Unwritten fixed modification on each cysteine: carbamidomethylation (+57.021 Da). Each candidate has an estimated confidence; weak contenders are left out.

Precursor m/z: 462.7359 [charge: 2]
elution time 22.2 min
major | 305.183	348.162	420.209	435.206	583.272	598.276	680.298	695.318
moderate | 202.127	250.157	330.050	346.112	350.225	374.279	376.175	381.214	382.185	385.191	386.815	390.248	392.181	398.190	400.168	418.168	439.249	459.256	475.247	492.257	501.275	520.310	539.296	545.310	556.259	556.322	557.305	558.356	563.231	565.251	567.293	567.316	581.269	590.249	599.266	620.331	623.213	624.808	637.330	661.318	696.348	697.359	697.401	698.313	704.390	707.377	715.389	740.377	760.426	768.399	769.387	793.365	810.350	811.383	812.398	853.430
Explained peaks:
mz,ion
305.183,y3 +TGK
420.209,y4 +D
583.272,y5 +Y
811.383,y7 +DI
793.365,y7-18
Candidate peptides: {"LDIYDTGK": "near certain"}
PTMs: none
Chemical formula: C41H65N9O15
Calculated mass: 923.4600 Da
Intensity explained: 16%
Backbone bonds with an ion: 4 of 7
Protein: Cell envelope integrity protein EipB (eipB, Q2YRJ0)
Taxon: Brucella abortus
Observed mass: 923.457 Da

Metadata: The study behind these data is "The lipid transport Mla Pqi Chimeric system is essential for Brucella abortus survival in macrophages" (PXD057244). Sample organism: Brucella abortus. The study characterises Mpc, a lipid transport complex with homology to the Mla and Pqi systems, in Brucella abortus, looking at its roles in envelope stress tolerance, macrophage survival and outer membrane vesicle lipid composition. This proteomics dataset is a Strep-tag pull-down of MpcA from a strain carrying chromosomal MpcA-StrepTag, used to identify its interaction partners. The digesting enzyme was trypsin. Instrument for these spectra: timsTOF Pro.